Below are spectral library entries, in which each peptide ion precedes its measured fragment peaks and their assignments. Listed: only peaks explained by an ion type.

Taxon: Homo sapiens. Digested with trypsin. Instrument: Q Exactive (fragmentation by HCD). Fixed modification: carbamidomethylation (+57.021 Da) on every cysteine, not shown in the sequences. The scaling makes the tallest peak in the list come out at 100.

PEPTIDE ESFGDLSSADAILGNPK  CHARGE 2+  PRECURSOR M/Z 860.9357
Masse 120.0822, Int. 75 (Imm-F);
Masse 129.1039, Int. 12 (y1-H2O);
Masse 147.1147, Int. 11 (y1);
Masse 199.0729, Int. 17 (b2-H2O);
Masse 217.0838, Int. 15 (b2);
Masse 244.1684, Int. 34 (y2);
Masse 320.1281, Int. 52 (internal FGD);
Masse 346.1434, Int. 19 (b3-H2O);
Masse 358.2098, Int. 11 (y3);
Masse 398.2070, Int. 57 (y4-NH3);
Masse 403.1668, Int. 13 (b4-H2O);
Masse 407.1634, Int. 10 (internal SFGD);
Masse 415.2359, Int. 38 (y4);
Masse 511.2935, Int. 42 (y5-NH3);
Masse 518.1907, Int. 32 (b5-H2O);
Masse 528.3239, Int. 39 (y5);
Masse 536.2145, Int. 10 (b5);
Masse 631.2862, Int. 11 (b6-H2O);
Masse 641.4124, Int. 12 (y6);
Masse 712.4484, Int. 18 (y7);
Masse 827.4712, Int. 24 (y8);
Masse 898.5090, Int. 26 (y9);
Masse 985.5447, Int. 62 (y10);
Masse 1072.5756, Int. 100 (y11);
Masse 1185.6699, Int. 30 (y12);
Masse 1357.7141, Int. 23 (y14)
Conf.: 99%

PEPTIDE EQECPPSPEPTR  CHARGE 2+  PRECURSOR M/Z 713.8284
Masse 102.0566, Int. 7 (a1);
Masse 133.0448, Int. 8 (Imm-C(cam));
Masse 175.1213, Int. 12 (y1);
Masse 240.1006, Int. 28 (b2-H2O);
Masse 241.0867, Int. 6 (b2-NH3);
Masse 258.1102, Int. 10 (b2);
Masse 282.1487, Int. 4 (internal PPS);
Masse 290.0843, Int. 10 (internal EC);
Masse 369.1459, Int. 19 (b3-H2O);
Masse 373.2213, Int. 11 (y3);
Masse 387.1574, Int. 7 (b3);
Masse 392.2066, Int. 4 (y7²⁺);
Masse 440.7355, Int. 43 (y8²⁺);
Masse 529.1805, Int. 3 (b4-H2O);
Masse 599.3241, Int. 17 (y5);
Masse 686.3491, Int. 5 (y6);
Masse 705.3074, Int. 4 (p-NH3²⁺);
Masse 783.4086, Int. 22 (y7);
Masse 880.4612, Int. 100 (y8);
Masse 1040.4877, Int. 14 (y9);
Masse 1169.5378, Int. 14 (y10)
Conf.: 99%

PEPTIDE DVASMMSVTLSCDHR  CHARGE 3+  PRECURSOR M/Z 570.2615
Masse 175.1210, Int. 14 (y1);
Masse 187.1102, Int. 100 (a2);
Masse 191.0876, Int. 4 (internal SM-CO);
Masse 201.1262, Int. 7 (internal VT);
Masse 215.1046, Int. 31 (b2);
Masse 219.0824, Int. 8 (internal SM);
Masse 272.1076, Int. 12 (internal ASM-H2O);
Masse 286.1441, Int. 7 (b3);
Masse 290.1212, Int. 6 (internal ASM);
Masse 312.1796, Int. 24 (y2);
Masse 444.7084, Int. 5 (y7²⁺);
Masse 537.7574, Int. 4 (y9²⁺);
Masse 587.2386, Int. 5 (y4);
Masse 603.2797, Int. 4 (y10²⁺);
Masse 674.2737, Int. 24 (y5);
Masse 712.3186, Int. 4 (y12²⁺);
Masse 747.8317, Int. 5 (y13²⁺);
Masse 787.3581, Int. 15 (y6);
Masse 888.4131, Int. 40 (y7);
Masse 987.4689, Int. 12 (y8);
Masse 1074.5208, Int. 23 (y9);
Masse 1205.5682, Int. 10 (y10)
Conf.: 99%

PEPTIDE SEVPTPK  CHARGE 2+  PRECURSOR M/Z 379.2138
Masse 60.0453, Int. 36 (a1);
Masse 70.0660, Int. 51 (Imm-P);
Masse 72.0817, Int. 50 (Imm-V);
Masse 74.0612, Int. 7 (Imm-T);
Masse 84.0455, Int. 22 (Imm-E-H2O);
Masse 84.0819, Int. 25 (Imm-K-NH3);
Masse 102.0562, Int. 14 (Imm-E);
Masse 129.1040, Int. 30 (y1-H2O);
Masse 130.0859, Int. 8 (y1-NH3);
Masse 147.1146, Int. 19 (y1);
Masse 189.0894, Int. 77 (a2);
Masse 199.1115, Int. 6 (internal PT);
Masse 217.0845, Int. 100 (b2);
Masse 221.6407, Int. 4 (y4²⁺);
Masse 226.1586, Int. 10 (y2-H2O);
Masse 244.1687, Int. 72 (y2);
Masse 316.1558, Int. 4 (b3);
Masse 424.2617, Int. 24 (y4-H2O);
Masse 442.2717, Int. 28 (y4);
Masse 541.3401, Int. 29 (y5)
Conf.: 85%

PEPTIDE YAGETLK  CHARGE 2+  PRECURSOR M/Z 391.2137
Masse 74.0610, Int. 3 (Imm-T);
Masse 84.0455, Int. 3 (Imm-E-H2O);
Masse 84.0817, Int. 8 (Imm-K-NH3);
Masse 86.0976, Int. 9 (Imm-L/I);
Masse 102.0562, Int. 2 (Imm-E);
Masse 129.1036, Int. 10 (y1-H2O);
Masse 130.0878, Int. 6 (y1-NH3);
Masse 136.0774, Int. 100 (Imm-Y);
Masse 147.1145, Int. 11 (y1);
Masse 215.1413, Int. 1 (internal TL);
Masse 260.2020, Int. 2 (y2);
Masse 292.1350, Int. 4 (b3);
Masse 300.6708, Int. 2 (y6-H2O²⁺);
Masse 361.2477, Int. 3 (y3);
Masse 382.6990, Int. 3 (p-NH3²⁺);
Masse 421.1784, Int. 2 (b4);
Masse 472.2796, Int. 4 (y4-H2O);
Masse 490.2928, Int. 7 (y4);
Masse 600.3415, Int. 3 (y6-H2O);
Masse 601.3275, Int. 11 (y6-NH3)
Conf.: 85%

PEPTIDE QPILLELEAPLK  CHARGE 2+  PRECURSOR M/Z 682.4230
Masse 101.0722, Int. 18 (a1);
Masse 102.0563, Int. 22 (Imm-E);
Masse 129.1029, Int. 32 (y1-H2O);
Masse 130.0873, Int. 21 (y1-NH3);
Masse 147.1151, Int. 46 (y1);
Masse 208.1104, Int. 19 (b2-H2O);
Masse 357.2527, Int. 54 (y3);
Masse 428.2869, Int. 22 (y4);
Masse 435.2628, Int. 30 (b4-NH3);
Masse 670.4225, Int. 21 (y6);
Masse 673.4132, Int. 100 (p-H2O²⁺);
Masse 799.4559, Int. 47 (y7);
Masse 912.5575, Int. 37 (y8);
Masse 918.5146, Int. 17 (b8-H2O);
Masse 989.5596, Int. 22 (b9-H2O);
Masse 1138.7103, Int. 14 (y10)
Conf.: 99%